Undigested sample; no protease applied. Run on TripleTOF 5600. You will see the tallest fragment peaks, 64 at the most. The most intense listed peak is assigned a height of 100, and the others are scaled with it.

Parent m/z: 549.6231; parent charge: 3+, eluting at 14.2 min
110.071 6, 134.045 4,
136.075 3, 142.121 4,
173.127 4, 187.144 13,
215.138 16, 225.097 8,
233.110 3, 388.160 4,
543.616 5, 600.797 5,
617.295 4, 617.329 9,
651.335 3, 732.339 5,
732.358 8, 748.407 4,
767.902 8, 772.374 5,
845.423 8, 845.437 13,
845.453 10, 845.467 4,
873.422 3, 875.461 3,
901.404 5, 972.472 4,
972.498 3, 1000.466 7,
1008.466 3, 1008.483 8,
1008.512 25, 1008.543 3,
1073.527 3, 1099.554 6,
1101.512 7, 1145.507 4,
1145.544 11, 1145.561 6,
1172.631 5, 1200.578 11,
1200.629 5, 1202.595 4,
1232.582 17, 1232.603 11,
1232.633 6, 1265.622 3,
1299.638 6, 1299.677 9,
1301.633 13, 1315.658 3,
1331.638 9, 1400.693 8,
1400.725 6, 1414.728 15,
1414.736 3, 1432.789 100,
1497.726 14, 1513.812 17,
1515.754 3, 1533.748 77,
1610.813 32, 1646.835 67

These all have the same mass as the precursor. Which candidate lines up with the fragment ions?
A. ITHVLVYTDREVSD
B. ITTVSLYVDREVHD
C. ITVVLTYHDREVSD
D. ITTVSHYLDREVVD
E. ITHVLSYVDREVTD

D, peptide ITTVSHYLDREVVD.

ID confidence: 99%
Peak labels: 1533.748 y13 | 1646.835 precursor | 1008.512 y8 | 1513.812 b13 | 1232.582 y10 | 215.138 b2 | 1414.728 y12-H2O | 187.144 a2 | 845.437 y7 | 617.329 y5 | 1331.638 y11 | 732.358 y6 | 110.071 Imm-H | 1145.561 y9 | 543.616 precursor-H2O 3+ | 388.160 internal SHY | 748.407 b13-H2O 2+ | 134.045 y1 | 136.075 Imm-Y | 1315.658 b11 | 233.110 y2 | 1515.754 y13-H2O | 1414.736 b12